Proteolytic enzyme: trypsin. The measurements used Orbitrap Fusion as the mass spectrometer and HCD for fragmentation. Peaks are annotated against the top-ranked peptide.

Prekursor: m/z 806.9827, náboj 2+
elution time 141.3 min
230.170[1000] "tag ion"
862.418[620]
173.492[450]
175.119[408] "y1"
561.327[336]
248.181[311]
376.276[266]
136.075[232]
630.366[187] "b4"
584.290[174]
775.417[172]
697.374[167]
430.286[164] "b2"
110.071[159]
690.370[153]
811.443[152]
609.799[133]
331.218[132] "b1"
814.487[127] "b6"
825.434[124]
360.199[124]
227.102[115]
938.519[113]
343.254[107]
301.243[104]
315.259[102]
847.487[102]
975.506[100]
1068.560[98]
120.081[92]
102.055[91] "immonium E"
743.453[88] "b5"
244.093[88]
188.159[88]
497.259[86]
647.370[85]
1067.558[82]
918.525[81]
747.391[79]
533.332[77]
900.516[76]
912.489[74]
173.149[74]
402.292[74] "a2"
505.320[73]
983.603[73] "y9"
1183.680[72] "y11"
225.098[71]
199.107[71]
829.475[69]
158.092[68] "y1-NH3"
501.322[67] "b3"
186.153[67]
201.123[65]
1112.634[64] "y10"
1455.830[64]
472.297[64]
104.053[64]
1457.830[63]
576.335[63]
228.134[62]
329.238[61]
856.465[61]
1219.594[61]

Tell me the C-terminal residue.
The residue is arginine (R).

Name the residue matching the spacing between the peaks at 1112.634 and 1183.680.
The interval measures 71.046 and matches alanine (A), residue mass 71.037.

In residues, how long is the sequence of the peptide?
Peptide length = 13 residues.

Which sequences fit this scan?
[TMT6plex]-TVAELAVQGNLLR (prob. 0.99)

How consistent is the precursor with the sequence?
The calculated m/z is 806.9828, so the error is -0.2 ppm.